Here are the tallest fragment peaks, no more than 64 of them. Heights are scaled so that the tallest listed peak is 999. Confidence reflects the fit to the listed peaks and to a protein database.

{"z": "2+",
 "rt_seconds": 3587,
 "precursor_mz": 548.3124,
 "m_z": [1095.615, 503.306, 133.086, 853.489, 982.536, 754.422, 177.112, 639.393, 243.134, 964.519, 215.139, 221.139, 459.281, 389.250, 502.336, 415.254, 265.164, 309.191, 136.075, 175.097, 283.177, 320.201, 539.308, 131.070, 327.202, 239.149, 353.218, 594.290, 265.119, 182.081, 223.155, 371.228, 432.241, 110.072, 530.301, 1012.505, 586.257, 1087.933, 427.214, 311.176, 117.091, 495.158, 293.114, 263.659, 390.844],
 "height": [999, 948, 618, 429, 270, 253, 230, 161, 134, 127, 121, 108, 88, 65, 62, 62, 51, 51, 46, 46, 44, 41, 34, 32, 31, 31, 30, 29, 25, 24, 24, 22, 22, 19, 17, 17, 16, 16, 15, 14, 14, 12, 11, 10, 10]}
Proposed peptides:
- LEVDHIRTI, probability 99%
Modified residues: none | Theoretical neutral mass: 1094.6084 Da | Backbone bonds with an ion: 8 of 8 | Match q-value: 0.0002 | Source protein: Sterol O-acyltransferase 1 (SOAT1, P35610) | Species: Homo sapiens | Measured neutral mass: 1094.610 Da
Peak labels:
110.072 → immonium H
215.139 → a2
243.134 → b2
320.201 → y5^2
389.250 → y3
432.241 → b7^2
502.336 → y4
539.308 → parent-H2O^2
594.290 → b5
639.393 → y5
754.422 → y6
853.489 → y7
964.519 → b8
982.536 → y8
1095.615 → parent

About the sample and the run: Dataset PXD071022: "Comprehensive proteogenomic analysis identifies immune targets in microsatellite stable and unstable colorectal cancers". The origin of the sample is Homo sapiens. Sample conditions: material: primary tumor tissue (large intestine); clinical group: mucinous adenocarcinoma; extract: HLA class I peptides (W6/32 immunoprecipitation). Digestion enzyme: none used. Acquisition instrument: Orbitrap Ascend.